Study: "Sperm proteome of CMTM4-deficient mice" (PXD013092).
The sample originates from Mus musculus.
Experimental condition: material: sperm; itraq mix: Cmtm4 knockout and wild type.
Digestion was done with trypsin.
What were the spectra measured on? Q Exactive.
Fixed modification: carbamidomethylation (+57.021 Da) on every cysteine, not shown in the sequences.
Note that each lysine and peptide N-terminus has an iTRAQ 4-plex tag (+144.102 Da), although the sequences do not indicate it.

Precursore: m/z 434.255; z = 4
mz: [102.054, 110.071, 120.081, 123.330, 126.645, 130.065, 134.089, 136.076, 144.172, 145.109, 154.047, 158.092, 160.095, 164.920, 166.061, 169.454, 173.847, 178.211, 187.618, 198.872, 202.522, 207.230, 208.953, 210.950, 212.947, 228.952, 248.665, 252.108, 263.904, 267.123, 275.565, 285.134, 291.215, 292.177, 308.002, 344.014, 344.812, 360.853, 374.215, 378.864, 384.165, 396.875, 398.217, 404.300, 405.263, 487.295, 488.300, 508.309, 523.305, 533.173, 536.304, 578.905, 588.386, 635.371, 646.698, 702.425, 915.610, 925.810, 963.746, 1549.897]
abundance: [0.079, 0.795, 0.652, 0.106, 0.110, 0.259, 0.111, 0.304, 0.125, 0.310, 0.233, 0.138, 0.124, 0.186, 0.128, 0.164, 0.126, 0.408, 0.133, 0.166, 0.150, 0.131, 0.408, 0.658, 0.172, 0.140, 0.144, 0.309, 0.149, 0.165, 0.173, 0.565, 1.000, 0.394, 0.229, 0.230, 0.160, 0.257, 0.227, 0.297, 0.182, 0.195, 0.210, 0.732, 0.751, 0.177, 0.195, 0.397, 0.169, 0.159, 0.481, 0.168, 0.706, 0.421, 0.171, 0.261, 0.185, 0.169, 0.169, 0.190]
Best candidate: FLMVIFHNPSLK (99%)
Modifications: only the fixed ones | Monoisotopic mass: 1732.9942 Da | Explained intensity: 43% | Bond coverage: 8 of 11 | Source protein: Protein disulfide-isomerase-like protein of the testis (Pdilt, Q9DAN1) | Protein positions: 59-70 | Species: Mus musculus | Measured neutral mass: 1732.991 Da
Marked peaks: 110.071 [immonium H], 120.081 [immonium F], 145.109 [whole tag], 291.215 [y1], 292.177 [b1], 398.217 [IFH internal], 404.300 [y2], 405.263 [b2], 508.309 [a3], 536.304 [b3], 588.386 [y4], 635.371 [b4], 702.425 [y5]